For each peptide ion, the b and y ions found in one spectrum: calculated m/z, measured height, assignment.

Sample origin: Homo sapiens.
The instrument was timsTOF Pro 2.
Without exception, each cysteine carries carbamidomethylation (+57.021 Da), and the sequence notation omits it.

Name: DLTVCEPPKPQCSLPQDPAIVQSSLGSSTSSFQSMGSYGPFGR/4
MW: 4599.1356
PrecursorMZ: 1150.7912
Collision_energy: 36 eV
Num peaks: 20
429.234 53 b4
476.262 36 y4
533.283 73 y5
696.346 36 y6
710.819 44 y13^2
783.378 43 y7
804.859 62 y15^2
813.387 61 b14^2
840.400 38 y8
861.913 100 b15^2
971.440 36 y9
983.456 37 b17^2
1058.472 33 y10
1063.976 36 y21^2
1173.577 41 b21^2
1177.540 73 y23^2
1186.531 36 y11
1333.599 28 y12
1381.180 36 b25^2
1507.663 13 y14

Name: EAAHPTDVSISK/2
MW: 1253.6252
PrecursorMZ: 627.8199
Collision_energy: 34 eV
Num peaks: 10
409.183 47 b4
434.261 73 y4
506.236 46 b5
648.356 58 y6
722.310 48 b7
749.404 7 y7
821.379 82 b8
846.457 100 y8
908.411 38 b9
1108.527 51 b11

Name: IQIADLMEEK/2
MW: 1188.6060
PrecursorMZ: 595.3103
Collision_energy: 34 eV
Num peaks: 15
242.150 15 b2
276.155 16 y2
355.234 19 b3
405.198 4 y3
426.271 10 b4
536.238 49 y4
541.298 15 b5
649.323 18 y5
654.382 13 b6
764.349 20 y6
835.387 100 y7
914.465 4 b8
948.471 58 y8
1043.508 6 b9
1076.529 8 y9

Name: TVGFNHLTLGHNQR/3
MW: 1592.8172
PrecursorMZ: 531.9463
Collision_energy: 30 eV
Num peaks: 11
469.762 100 y8^2
554.279 60 y4
595.313 73 y10^2
611.301 74 y5
668.847 61 y11^2
697.358 28 y12^2
724.385 56 y6
746.892 55 y13^2
769.399 33 b7
825.433 86 y7
938.517 73 y8

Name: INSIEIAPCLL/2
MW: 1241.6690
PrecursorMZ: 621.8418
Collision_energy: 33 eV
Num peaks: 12
315.166 46 b3
405.217 34 y3
428.250 25 b4
502.269 69 y4
557.293 69 b5
573.307 100 y5
670.377 57 b6
741.414 64 b7
815.433 33 y7
838.467 18 b8
998.498 22 b9
1015.549 24 y9

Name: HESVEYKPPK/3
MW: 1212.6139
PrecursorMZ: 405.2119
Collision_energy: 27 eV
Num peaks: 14
244.166 40 y2
267.109 4 b2
341.218 100 y3
354.141 58 b3
437.209 85 b7^2
453.209 75 b4
469.313 27 y4
474.263 48 y8^2
485.735 35 b8^2
538.785 4 y9^2
582.252 53 b5
745.315 37 b6
761.419 50 y6
970.463 17 b8

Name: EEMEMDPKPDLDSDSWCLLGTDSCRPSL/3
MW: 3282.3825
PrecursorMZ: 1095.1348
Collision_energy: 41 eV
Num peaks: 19
316.187 46 y3
472.288 83 y4
650.216 41 b5
689.826 94 y12^2
719.350 38 y6
765.243 53 b6
834.377 55 y7
883.895 99 y15^2
935.425 35 y8
953.380 54 b16^2
992.447 49 y9
1089.937 87 b18^2
1105.531 48 y10
1146.479 73 b19^2
1147.507 100 y20^2
1218.615 24 y11
1260.081 53 y22^2
1283.027 53 b22^2
1378.645 53 y12